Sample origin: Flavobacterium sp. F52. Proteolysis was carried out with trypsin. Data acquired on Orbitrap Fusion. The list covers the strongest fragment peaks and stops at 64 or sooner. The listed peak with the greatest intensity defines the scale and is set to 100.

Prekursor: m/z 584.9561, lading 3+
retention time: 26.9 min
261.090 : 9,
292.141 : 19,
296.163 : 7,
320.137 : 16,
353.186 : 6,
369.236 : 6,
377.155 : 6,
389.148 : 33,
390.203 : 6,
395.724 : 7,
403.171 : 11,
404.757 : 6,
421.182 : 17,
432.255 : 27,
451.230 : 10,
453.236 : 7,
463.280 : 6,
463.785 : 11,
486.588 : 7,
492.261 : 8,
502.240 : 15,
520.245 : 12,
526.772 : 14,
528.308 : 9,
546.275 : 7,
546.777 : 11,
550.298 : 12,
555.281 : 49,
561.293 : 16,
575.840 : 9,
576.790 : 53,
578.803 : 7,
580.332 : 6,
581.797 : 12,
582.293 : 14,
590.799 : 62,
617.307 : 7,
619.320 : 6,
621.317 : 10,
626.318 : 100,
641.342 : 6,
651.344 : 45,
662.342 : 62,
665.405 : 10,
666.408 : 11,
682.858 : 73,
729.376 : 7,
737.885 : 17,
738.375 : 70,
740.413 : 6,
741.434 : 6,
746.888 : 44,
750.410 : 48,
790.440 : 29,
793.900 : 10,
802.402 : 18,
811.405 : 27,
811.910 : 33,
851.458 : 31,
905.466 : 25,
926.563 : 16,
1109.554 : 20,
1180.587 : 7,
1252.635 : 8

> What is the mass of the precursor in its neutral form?
The neutral mass is 1751.846 Da, from (m/z − 1.00728) × 3.

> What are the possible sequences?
{"MEQLAAGFDKTESGLR": 0.99}

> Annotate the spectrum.
261.09 is b2+ | 389.15 is b3+ | 395.72 is y7++ | 432.26 is y4+ | 453.24 is y8++ | 526.77 is y9++ | 546.28 is y10-H2O++ | 555.28 is y10++ | 561.29 is y5+ | 581.80 is y11-H2O++ | 582.29 is y11-NH3++ | 590.80 is y11++ | 617.31 is y12-H2O++ | 626.32 is y12++ | 662.34 is y6+ | 682.86 is y13++ | 737.89 is y14-H2O++ | 738.38 is y14-NH3++ | 746.89 is y14++ | 790.44 is y7+ | 802.40 is y15-H2O++ | 811.41 is y15++ | 811.91 is y15++ isotope | 905.47 is y8+ | 1109.55 is y10+ | 1180.59 is y11+

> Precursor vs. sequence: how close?
theoretical_mz=584.9577; error=-2.7 ppm.

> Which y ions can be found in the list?
y4, y5, y6, y7, y8, y9, y10, y11, y12, y13, y14 and y15.

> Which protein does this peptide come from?
Peptidyl-prolyl cis-trans isomerase (NU08_2411, A0A444VY28, Flavobacterium anhuiense), residues 192 to 207 (not unique: other genes encoding it, 1).

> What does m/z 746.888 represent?
The annotation at m/z 746.888 is y14++, which stands for the last 14 residues (QLAAGFDKTESGLR), charge 2+.